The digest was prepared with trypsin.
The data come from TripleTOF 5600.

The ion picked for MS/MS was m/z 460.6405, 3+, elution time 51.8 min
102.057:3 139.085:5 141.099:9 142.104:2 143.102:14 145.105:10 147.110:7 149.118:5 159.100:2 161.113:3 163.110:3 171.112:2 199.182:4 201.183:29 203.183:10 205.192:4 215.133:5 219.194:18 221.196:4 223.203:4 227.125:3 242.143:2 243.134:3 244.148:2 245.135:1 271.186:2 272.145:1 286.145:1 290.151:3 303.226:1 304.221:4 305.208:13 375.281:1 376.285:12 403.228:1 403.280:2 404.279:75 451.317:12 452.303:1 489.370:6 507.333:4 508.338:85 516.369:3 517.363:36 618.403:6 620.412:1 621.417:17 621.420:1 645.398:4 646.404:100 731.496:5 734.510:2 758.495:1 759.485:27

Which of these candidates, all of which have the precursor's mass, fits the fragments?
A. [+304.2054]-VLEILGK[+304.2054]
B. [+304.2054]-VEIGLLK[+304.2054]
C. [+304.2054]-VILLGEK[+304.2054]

Option: A; peptide: [+304.2054]-VLEILGK[+304.2054].

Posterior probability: 0.98
Peak identities: [(646.404, "b3"), (508.338, "y2"), (404.279, "b1"), (517.363, "b2"), (759.485, "b4"), (376.285, "a1"), (451.317, "y1"), (618.403, "a3"), (489.370, "a2"), (731.496, "a4"), (243.134, "internal LE"), (171.112, "internal LG"), (734.510, "y4"), (621.420, "y3")]